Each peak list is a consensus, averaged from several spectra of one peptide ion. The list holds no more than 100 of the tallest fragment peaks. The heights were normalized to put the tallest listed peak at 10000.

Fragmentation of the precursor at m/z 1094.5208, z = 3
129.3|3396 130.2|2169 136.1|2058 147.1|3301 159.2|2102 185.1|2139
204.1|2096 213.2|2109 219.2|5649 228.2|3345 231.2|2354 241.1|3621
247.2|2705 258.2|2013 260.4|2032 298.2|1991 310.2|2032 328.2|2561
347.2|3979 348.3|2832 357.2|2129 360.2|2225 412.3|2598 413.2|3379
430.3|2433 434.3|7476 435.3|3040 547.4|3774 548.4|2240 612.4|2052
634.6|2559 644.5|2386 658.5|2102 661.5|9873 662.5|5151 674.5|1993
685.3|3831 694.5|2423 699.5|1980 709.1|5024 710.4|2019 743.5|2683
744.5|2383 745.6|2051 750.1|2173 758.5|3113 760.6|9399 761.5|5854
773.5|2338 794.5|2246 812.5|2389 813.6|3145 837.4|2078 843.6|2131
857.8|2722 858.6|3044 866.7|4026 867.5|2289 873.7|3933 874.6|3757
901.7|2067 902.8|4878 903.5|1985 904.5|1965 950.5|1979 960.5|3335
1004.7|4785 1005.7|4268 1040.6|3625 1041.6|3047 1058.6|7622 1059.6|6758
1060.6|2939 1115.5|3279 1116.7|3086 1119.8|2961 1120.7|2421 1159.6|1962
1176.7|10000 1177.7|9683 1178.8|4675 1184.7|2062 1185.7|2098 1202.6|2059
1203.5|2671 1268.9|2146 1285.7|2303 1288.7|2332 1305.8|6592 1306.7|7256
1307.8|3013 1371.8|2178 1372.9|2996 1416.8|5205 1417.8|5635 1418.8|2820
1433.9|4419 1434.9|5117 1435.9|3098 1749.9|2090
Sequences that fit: {"FVTSDGHNTVGSTTEESVQEGDMIVNLSSIK": "99%"}
Modifications: none | Calculated monoisotopic mass: 3280.5405 Da
Peak labels:
147.1: y1
219.2: a2
247.2: b2
260.4: y2
347.2: y3
434.3: y4
547.4: y5
644.5: y6-NH3
661.5: y6
662.5: y6 13C
743.5: y7-NH3
758.5: b15-H2O++
760.6: y7
761.5: y7 13C
858.6: b8
873.7: y8
1004.7: y9
1040.6: y19++ or b10-H2O
1058.6: b10
1115.5: b11
1119.8: y10
1120.7: y10 13C
1159.6: y11-NH3
1176.7: y11
1184.7: b12-H2O
1185.7: b12-NH3
1202.6: b12
1285.7: b13-H2O
1288.7: y12-NH3
1305.8: y12
1433.9: y13
1749.9: b17

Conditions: Sample from Zea mays. Acquired with HCD fragmentation. MS2 resolution: low (0.5 m/z tolerance).